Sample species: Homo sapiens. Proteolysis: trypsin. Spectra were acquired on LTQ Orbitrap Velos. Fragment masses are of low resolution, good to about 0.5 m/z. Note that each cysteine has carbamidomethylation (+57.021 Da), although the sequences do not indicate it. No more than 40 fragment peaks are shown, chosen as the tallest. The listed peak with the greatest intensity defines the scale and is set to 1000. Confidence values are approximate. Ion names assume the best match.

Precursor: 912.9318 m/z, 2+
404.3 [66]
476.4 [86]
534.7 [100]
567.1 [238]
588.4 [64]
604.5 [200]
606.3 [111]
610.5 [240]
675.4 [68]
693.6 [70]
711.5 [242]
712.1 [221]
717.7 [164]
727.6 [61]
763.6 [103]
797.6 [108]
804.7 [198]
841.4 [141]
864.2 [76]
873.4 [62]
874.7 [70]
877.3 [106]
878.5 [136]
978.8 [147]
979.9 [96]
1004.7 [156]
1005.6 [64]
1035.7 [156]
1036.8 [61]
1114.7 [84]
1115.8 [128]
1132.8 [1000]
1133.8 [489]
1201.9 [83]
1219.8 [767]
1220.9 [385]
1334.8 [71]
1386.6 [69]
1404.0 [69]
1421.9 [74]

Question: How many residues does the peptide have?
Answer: Length: 19 residues.

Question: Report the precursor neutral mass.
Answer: Mass (neutral) 1823.849 Da, computed as (m/z − 1.00728) × 2.

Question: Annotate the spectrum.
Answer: y5 604.5; y6 +L 717.7; y7 +S 804.7; y9 +SS 978.8; y10 +G 1035.7; y11 +P 1132.8; y11 2+ 567.1; y12 +S 1219.8; y12 2+ 610.5; y13 +D 1334.8; y14 +S 1421.9; y14 2+ 711.5; y16 2+ +GD 797.6; b7 606.3; y8-NH3 874.7; y11-H2O 1114.7; y11-NH3 1115.8; b7-H2O 588.4; b8-H2O 675.4; y9 isotope 979.9; y10 isotope 1036.8; y11 isotope 1133.8; y12 isotope 1220.9

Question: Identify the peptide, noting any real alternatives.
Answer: GSSGDSDSPGSSSLSLTRK [99%]

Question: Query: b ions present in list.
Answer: b7.

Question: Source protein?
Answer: SH3 and PX domain-containing protein 2A (SH3PXD2A, Q5TCZ1), residues 637 to 655.

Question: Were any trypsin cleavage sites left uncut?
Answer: 1, C-terminal to R18.

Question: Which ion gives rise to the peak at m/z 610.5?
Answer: m/z 610.5: y12 2+, the last 12 residues (SPGSSSLSLTRK), charge 2+.